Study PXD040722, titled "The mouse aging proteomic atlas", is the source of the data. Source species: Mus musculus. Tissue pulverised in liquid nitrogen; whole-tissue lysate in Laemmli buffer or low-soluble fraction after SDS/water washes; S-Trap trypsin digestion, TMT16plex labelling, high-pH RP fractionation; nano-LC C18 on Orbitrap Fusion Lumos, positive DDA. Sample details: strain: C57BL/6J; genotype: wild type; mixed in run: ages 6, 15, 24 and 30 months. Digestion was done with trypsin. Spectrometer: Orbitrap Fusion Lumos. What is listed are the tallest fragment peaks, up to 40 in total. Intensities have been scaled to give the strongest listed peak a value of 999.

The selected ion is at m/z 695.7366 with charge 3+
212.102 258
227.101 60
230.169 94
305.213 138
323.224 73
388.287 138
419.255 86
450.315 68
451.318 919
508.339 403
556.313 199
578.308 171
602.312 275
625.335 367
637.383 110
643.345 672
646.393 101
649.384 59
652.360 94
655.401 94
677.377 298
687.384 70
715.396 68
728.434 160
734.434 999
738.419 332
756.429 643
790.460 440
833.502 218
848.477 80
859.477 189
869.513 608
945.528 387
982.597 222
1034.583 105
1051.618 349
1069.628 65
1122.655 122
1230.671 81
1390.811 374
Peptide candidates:
* [TMTpro]-NHSIILSAPNPEGK[TMTpro] (prob. 99%)
Mods: a TMTpro tag on the N-terminus and a TMTpro tag on K14
Calculated mass: 2084.1875 Da
Matched intensity: 70%
Bond coverage: 13 of 13
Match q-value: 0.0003
Organism: Mus musculus
Stretches of unproven order: none
Annotation: 734.434 = y4 | 451.318 = y1 | 643.345 = b3 | 756.429 = b4 | 869.513 = b5 | 508.339 = y2 | 945.528 = y6 | 625.335 = b3-H2O | 1051.618 = b7-H2O | 738.419 = b4-H2O | 212.102 = int PN | 982.597 = b6 | 556.313 = b2 | 728.434 = a4 | 305.213 = tag ion | 1122.655 = b8-H2O | 637.383 = y3 | 419.255 = b1 | 848.477 = y5 | 1069.628 = b7 | 227.101 = int PE